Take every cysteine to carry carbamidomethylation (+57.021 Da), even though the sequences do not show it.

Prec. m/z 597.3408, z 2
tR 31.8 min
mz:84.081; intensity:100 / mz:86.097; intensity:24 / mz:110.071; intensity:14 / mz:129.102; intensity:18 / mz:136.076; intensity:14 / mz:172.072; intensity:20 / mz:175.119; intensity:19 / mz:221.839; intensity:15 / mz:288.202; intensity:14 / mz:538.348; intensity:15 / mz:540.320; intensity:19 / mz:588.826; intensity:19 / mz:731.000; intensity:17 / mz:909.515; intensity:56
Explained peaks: y1 +R (175.119), y2 +L (288.202), y4 +HL (538.348), y8^2+ (540.320), b2 +NG (172.072), p-17^2+ (588.826), immonium L/I (86.097), immonium H (110.071)
Proposed sequence: NGIEK(gg)HLLR - 99%
PTMs: a diglycine remnant of ubiquitin on K5
Chemical formula: C51H88N18O15
Monoisotopic mass: 1192.6677 Da
Explained intensity: 40%
Cleavages seen: 5 of 8
Precursor neutral mass: 1192.667 Da
Stretches of unproven order: I3-K5, H6-L7

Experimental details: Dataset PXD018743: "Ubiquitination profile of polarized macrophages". Derived from Mus musculus. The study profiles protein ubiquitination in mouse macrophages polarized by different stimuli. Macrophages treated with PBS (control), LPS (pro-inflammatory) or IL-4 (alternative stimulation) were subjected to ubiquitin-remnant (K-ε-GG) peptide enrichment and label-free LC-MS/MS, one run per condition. The sample: material: macrophages; treatment: vehicle (PBS); extract: K-ε-GG ubiquitin remnant peptide enrichment. The peptides come from proteins digested with trypsin. Acquisition details: instrument Q Exactive, fragmentation HCD.